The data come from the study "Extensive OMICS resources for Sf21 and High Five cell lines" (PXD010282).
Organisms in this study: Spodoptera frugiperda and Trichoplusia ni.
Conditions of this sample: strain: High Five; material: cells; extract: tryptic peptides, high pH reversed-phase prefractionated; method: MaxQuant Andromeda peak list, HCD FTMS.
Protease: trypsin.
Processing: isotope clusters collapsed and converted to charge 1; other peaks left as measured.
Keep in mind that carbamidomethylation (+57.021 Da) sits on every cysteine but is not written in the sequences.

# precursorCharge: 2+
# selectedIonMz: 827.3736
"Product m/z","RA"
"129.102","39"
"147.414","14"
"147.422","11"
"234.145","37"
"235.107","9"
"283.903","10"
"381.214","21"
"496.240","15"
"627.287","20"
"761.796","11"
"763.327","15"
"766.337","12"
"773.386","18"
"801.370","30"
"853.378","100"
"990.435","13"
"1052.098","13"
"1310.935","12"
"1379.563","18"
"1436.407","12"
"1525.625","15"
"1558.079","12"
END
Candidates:
1. KFMEQHPEMDFSK [99%]
Mods: none
Mass error: -0.0 ppm
Intensity explained: 66%
Bond coverage: 7 of 12
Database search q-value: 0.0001
Order taken from the database: F2-Q5, P7-E8, S12-K13
Matched peaks:
ion	m/z
y1-H2O	129.102
y2	234.145
internal FS	235.107
y3	381.214
y4	496.240
y5	627.287
y12++	763.327
b6	801.370
y7	853.378
y8	990.435